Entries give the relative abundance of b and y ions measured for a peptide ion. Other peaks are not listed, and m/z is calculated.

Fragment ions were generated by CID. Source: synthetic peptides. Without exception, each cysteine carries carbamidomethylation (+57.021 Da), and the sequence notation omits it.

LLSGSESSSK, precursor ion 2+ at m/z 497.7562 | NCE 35
768.3370;1000 = y8|227.1754;228 = b2|681.3050;85 = y7|384.6721;61 = y8(2+)|314.2074;55 = b3|408.2089;32 = y4
441.2142;31 = y9(2+)|537.2515;23 = y5|674.3356;21 = b7|624.2835;17 = y6|458.2609;17 = b5|881.4211;14 = y9
848.3996;12 = b9|587.3035;11 = b6|761.3676;11 = b8|269.1294;6 = y5(2+)|371.2289;6 = b4|147.1128;4 = y1
234.1448;2 = y2|321.1768;2 = y3

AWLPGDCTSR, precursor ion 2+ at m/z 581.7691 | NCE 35
792.3305;1000 = y7|258.1237;358 = b2|371.2078;296 = b3|453.2109;266 = y8(2+)|396.6689;172 = y7(2+)|905.4146;121 = y8
695.2777;17 = y6|523.2293;13 = y4|468.2605;10 = b4|546.2505;8 = y9(2+)|640.3090;7 = b6|525.2820;6 = b5
638.2562;6 = y5|901.3873;3 = b8|988.4193;3 = b9|363.1987;3 = y3|262.1510;2 = y2|800.3396;2 = b7
175.1190;2 = y1|348.1425;1 = y6(2+)

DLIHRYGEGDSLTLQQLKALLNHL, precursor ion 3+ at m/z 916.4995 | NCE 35
1240.1688;1000 = b22(2+)|1183.1473;703 = b21(2+)|1126.6053;601 = b20(2+)|970.4973;559 = b17(2+)|849.9259;530 = b15(2+)|1156.5382;398 = b10
796.4802;312 = y14(2+)|808.5040;311 = y7|1034.5447;300 = b18(2+)|1070.0632;283 = b19(2+)|729.3546;281 = b13(2+)|680.4090;251 = y6
622.2888;216 = b11(2+)|984.4897;181 = b8|1049.6466;138 = y9|678.8307;130 = b12(2+)|1356.6543;129 = b12|1177.7052;124 = y10
635.3624;106 = b5|479.2613;106 = b4|882.5043;105 = y16(2+)|578.7727;104 = b10(2+)|1570.7860;100 = b14|609.3719;97 = y5
496.2878;94 = y4|383.2037;92 = y3|921.5880;88 = y8|798.4257;86 = b6|1057.0680;76 = y19(2+)|696.4221;76 = y12(2+)
269.1608;76 = y2|1290.7892;73 = y11|1457.7019;59 = b13|855.4471;55 = b7|1203.6481;55 = y21(2+)|1243.5702;54 = b11
1391.8369;51 = y12|1041.5112;48 = b9|1698.8446;48 = b15|645.8983;42 = y11(2+)|1135.1185;39 = y20(2+)|461.2976;31 = y8(2+)
589.3562;30 = y10(2+)|975.5364;27 = y18(2+)|752.9641;27 = y13(2+)|521.2593;26 = b9(2+)|1308.6982;23 = b23(2+)|492.7485;21 = b8(2+)
525.3269;21 = y9(2+)|428.2272;16 = b7(2+)|1591.9530;12 = y14|1939.9872;11 = b17|404.7556;10 = y7(2+)|1826.9032;9 = b16
342.2024;8 = b3|1504.9210;8 = y13|1316.7321;5 = y23(2+)|305.1896;3 = y5(2+)|318.1848;2 = b5(2+)|1764.0015;2 = y16
913.9552;1 = b16(2+)|1706.9800;1 = y15